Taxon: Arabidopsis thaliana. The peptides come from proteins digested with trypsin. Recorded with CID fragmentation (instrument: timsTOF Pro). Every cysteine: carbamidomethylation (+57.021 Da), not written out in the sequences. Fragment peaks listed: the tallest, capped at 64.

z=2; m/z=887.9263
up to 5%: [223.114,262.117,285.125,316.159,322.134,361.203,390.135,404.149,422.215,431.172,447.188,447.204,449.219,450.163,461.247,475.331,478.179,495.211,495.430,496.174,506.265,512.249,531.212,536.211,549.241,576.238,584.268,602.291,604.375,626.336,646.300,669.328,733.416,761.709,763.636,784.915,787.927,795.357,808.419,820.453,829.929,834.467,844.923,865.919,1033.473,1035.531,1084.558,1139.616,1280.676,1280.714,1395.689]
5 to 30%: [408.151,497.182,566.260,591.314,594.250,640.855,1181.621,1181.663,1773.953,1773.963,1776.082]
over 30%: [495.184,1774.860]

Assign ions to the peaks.
223.114: a(2)
475.331: y(4)
495.184: b(4)
576.238: b(5)-H2O
591.314: y(10)++
594.250: b(5)
604.375: y(5)
640.855: y(11)++
733.416: y(6)
820.453: y(7)
1084.558: y(9)
1181.621: y(10)
1280.676: y(11)
1774.860: prec

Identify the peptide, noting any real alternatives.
{"SYEDVPTYSEESLKK": 0.99}

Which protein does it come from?
Cysteine proteinase RD21A (RD21A, P43297), residues 247 to 261; the same sequence is also encoded elsewhere (other genes: 2).

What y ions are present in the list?
y4, y5, y6, y7, y9, y10 and y11.

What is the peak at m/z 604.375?
At m/z 604.375 the ion is y(5), which denotes the last 5 residues (ESLKK), charge 1+.